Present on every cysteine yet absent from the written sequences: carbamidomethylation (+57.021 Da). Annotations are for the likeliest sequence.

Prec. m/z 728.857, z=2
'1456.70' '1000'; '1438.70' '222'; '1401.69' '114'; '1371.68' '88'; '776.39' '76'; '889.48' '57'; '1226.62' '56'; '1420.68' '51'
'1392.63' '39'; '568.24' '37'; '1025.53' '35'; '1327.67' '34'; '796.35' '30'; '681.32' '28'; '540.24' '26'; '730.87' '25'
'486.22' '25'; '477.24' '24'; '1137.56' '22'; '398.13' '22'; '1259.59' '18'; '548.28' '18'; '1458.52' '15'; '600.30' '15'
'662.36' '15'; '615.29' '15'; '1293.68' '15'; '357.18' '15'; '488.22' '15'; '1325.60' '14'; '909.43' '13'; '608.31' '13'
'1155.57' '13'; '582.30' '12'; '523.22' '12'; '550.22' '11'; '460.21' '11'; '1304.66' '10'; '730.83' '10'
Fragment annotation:
477.24 y5
548.28 y6
776.39 y8
889.48 y9
1155.57 y11
1226.62 y12
1327.67 y13
568.24 b5
681.32 b6
796.35 b7
909.43 b8
460.21 y5-NH3
1137.56 y11-H2O
550.22 b5-H2O
540.24 a5
1456.70 precursor
Proposed peptide: ETAEHLDLAGASSR
How sure: near certain
Modifications: none | Calculated mass: 1455.6954 Da | Explained intensity: 64% | Bond coverage: 8 of 13 | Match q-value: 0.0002 | Protein match: Liprin-beta-1 (PPFIBP1, Q86W92) | Organism: Homo sapiens | Residues whose order the peaks leave open: E4-H5, G10-R14

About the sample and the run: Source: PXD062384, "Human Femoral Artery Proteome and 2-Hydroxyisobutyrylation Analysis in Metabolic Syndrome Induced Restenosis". Organism: Homo sapiens. The digest was prepared with trypsin. Spectra were acquired on timsTOF Pro. Processing: isotope clusters collapsed and converted to charge 1; other peaks left as measured.